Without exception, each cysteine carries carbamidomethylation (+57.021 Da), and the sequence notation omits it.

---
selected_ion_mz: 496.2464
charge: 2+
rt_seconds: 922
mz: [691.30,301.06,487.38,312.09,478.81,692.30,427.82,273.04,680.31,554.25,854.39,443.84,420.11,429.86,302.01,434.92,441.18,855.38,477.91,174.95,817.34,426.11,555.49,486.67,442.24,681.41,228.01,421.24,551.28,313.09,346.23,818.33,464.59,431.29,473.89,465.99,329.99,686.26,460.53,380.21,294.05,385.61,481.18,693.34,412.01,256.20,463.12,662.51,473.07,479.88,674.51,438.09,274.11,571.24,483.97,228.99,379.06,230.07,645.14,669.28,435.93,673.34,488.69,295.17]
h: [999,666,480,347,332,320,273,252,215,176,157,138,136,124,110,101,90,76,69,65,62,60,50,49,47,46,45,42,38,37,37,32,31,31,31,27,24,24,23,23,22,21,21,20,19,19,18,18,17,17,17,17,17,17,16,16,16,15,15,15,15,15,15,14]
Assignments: 691.30: y5; 301.06: b2; 487.38: precursor-H2O 2+; 312.09: y2; 692.30: y5 isotope; 427.82: y6 2+; 273.04: a2; 680.31: b5; 554.25: y4; 854.39: y6; 420.11: b3-H2O; 441.18: y3; 855.38: y6 isotope; 174.95: y1; 817.34: b6; 681.41: b5 isotope; 421.24: b3-H2O isotope; 551.28: b4; 346.23: y5 2+; 818.33: b6 isotope; 294.05: y2-H2O
Putative peptide: HYHLEHR [0.99]
Theoretical neutral mass: 990.4784 Da | Error: -0.2 ppm | Explained intensity: 72% | Bond coverage: 6 of 6 | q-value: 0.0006 | Stretches of unproven order: none

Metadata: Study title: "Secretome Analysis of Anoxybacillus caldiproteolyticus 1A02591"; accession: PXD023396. This one is from Thermaerobacillus caldiproteolyticus. Sample details: strain: 1A02591; material: culture supernatant (secretome); medium: casein medium (0.3% casein, 0.2% yeast extract, artificial seawater, pH 7.5); time: 12 h growth at 55°C; extract: TCA/acetone precipitated proteins, trypsin digest; genome: JAEILW000000000. The proteins were cleaved with trypsin. Peptides were fragmented with CID and the spectra were recorded on LTQ Orbitrap Elite. Fragments were measured at unit resolution, so match them within 0.5 m/z.